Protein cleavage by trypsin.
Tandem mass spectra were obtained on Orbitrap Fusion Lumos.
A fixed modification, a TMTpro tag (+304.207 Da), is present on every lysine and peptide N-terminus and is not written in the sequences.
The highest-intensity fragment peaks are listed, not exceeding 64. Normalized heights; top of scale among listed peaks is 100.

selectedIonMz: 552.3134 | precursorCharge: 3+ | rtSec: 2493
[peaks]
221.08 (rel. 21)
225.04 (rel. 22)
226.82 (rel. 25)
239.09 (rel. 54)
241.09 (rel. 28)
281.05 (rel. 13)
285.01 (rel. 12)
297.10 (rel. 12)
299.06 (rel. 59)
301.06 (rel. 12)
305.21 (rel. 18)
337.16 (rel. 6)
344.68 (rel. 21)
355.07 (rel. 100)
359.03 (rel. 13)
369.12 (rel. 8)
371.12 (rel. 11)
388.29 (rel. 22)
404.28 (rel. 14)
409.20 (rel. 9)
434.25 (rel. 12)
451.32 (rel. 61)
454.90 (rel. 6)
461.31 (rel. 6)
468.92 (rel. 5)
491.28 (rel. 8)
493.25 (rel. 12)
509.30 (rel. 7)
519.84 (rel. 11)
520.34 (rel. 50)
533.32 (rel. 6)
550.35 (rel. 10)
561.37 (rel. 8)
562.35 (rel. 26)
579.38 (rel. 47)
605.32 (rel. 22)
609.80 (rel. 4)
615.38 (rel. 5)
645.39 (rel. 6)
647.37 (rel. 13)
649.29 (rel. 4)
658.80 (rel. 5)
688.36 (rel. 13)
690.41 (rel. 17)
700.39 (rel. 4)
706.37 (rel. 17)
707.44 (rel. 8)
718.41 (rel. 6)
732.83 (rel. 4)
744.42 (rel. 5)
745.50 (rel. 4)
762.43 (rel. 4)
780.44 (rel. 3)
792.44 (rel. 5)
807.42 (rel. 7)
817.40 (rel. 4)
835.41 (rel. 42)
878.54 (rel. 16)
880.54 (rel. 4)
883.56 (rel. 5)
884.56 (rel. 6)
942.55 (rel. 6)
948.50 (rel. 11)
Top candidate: Q(+0.98)GNTELQQK (very strong)
Modifications: deamidation on Q1; Elemental formula: C58[13C]14H121N15[15N]4O24; Precursor mass error: +0.0 ppm; Explained intensity: 32%
Annotation: 451.32 = y1 | 579.38 = y2 | 707.44 = y3 | 434.25 = b1 | 491.28 = b2 | 605.32 = b3 | 706.37 = b4 | 835.41 = b5 | 948.50 = b6 | 561.37 = y2-H2O | 562.35 = y2-NH3 | 690.41 = y3-NH3 | 688.36 = b4-H2O | 817.40 = b5-H2O | 807.42 = a5 | 305.21 = intact tag